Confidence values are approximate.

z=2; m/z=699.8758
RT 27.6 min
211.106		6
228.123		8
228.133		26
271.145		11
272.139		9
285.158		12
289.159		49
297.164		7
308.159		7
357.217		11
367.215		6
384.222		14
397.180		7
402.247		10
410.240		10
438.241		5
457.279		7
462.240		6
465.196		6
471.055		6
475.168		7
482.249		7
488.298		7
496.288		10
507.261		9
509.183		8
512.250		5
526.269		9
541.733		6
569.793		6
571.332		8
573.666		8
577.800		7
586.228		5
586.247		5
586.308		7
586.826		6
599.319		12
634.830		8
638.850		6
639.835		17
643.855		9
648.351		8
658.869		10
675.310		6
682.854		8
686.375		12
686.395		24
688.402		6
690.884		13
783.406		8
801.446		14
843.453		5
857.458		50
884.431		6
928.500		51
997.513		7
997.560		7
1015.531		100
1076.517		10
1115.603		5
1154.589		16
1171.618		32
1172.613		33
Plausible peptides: {"NIGVSAGNGNIIGGR": "very strong"}
Molecular formula: C57H99N21O20
Backbone bonds with an ion: 10 of 14
Protein match: Bacterial surface antigen (D15) domain-containing protein (BruAb1_0048, Q57FW8)
Residues: 541-555
Measured neutral mass: 1397.737 Da
Residues whose order the peaks leave open: N1-I2, G9-N10, G13-R15
What each peak is:
  289.159 y3 +GGR
  402.247 y4 +I
  686.395 y7 +GNI
  857.458 y9 +GN
  928.500 y10 +A
  1015.531 y11 +S
  1171.618 y13 +GV
  586.308 y13^2+
  228.133 b2 +NI
  285.158 b3 +G
  384.222 b4 +V
  599.319 b7 +SAG
  884.431 b10 +NGN
  997.513 b11 +I
  272.139 y3-NH3
  783.406 y8-NH3
  1154.589 y13-NH3
  577.800 y13-NH3^2+
  211.106 b2-NH3
  690.884 precursor-H2O^2+
  357.217 internal-IGVS
  1172.613 y13 isotope

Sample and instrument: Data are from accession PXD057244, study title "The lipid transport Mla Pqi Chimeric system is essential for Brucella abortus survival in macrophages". The sample under study is from Brucella abortus. Experimental condition: material: cell lysate; extract: Strep-tag affinity pull-down of MpcA (MagStrep XT beads). Digest: trypsin. Acquisition was done on timsTOF Pro.